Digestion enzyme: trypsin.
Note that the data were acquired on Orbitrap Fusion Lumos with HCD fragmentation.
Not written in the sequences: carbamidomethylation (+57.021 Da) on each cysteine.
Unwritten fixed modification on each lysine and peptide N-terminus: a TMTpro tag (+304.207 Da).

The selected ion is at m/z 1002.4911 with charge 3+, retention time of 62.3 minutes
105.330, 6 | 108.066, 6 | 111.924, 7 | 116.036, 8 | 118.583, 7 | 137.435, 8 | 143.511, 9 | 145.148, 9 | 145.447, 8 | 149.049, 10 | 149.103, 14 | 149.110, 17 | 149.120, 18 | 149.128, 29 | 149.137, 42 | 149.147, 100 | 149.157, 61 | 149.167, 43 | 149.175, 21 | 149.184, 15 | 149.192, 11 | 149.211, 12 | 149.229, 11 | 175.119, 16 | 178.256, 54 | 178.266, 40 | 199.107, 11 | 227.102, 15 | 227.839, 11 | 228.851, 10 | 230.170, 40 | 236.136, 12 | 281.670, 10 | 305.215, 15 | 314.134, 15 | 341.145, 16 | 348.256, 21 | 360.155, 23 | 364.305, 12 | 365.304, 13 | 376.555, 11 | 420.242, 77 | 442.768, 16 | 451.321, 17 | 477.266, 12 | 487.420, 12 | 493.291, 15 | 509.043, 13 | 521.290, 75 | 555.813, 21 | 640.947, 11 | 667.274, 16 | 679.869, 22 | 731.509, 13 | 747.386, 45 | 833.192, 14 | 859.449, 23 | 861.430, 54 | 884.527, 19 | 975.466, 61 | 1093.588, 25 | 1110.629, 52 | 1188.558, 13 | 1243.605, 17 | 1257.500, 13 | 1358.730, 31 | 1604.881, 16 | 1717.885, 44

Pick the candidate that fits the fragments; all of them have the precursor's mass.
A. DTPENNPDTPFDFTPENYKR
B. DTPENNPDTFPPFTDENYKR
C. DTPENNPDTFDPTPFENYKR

DTPENNPDTPFDFTPENYKR, listed as A. Match counts for b and y ions: 14 for A, 10 for B and 12 for C.

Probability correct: 0.90
Peaks accounted for:
ion	m/z
y1	175.119
tag ion	305.215
int(PDT)	314.134
int(PEN)	341.145
int(PFD)	360.155
b1	420.242
y4^2	442.768
a2	493.291
b2	521.290
y6^2	555.813
y8^2	679.869
b4	747.386
y11^2	859.449
b5	861.430
y4	884.527
b6	975.466
y6-NH3	1093.588
y6	1110.629
y8	1358.730
y11	1717.885